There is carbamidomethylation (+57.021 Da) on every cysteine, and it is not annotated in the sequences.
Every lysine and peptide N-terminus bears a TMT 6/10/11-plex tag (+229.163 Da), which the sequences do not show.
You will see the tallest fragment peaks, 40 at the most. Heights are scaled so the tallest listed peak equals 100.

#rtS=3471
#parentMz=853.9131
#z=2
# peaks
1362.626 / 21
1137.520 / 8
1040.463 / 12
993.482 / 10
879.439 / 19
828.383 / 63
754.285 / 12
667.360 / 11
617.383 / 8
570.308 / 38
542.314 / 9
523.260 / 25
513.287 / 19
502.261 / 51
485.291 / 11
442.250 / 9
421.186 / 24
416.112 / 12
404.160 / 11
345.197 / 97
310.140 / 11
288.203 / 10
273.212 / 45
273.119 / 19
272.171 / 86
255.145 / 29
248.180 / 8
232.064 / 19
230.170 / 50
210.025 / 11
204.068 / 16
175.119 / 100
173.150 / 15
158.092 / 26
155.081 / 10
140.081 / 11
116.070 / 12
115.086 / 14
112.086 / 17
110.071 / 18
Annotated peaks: y(1) at 175.119 | y(2) at 272.171 | y(4) at 502.261 | y(8) at 828.383 | y(10) at 1040.463 | y(11) at 1137.520 | y(14) at 1362.626 | b(1) at 345.197 | b(2) at 442.250 | b(3) at 513.287 | b(4) at 570.308 | b(5) at 667.360 | b(7) at 879.439 | b(9) at 993.482 | y(1)-NH3 at 158.092 | y(2)-NH3 at 255.145 | a(3) at 485.291 | a(4) at 542.314 | internal GP at 155.081 | internal PPD at 310.140 | imm. R-NH3 at 112.086 | intact tag at 230.170
Putative peptide: DPAGPPDGGPDTEPR, probability 99%
Elemental formula: C69[13C]4H112N19[15N]O27
Calculated mass: 1705.8110 Da
Error: +0.4 ppm
Bond coverage: 10 of 14
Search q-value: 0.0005
Protein: Solute carrier family 38 member 10 (SLC38A10, Q9HBR0)
Location: 813-827
Taxon: Homo sapiens
Neutral mass: 1705.812 Da

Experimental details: Species: Homo sapiens. Conditions of this sample: strain: KKU-055; material: biliary tract cancer cells; extract: whole proteome. Proteins were subjected to digestion with trypsin. Instrument = Q Exactive.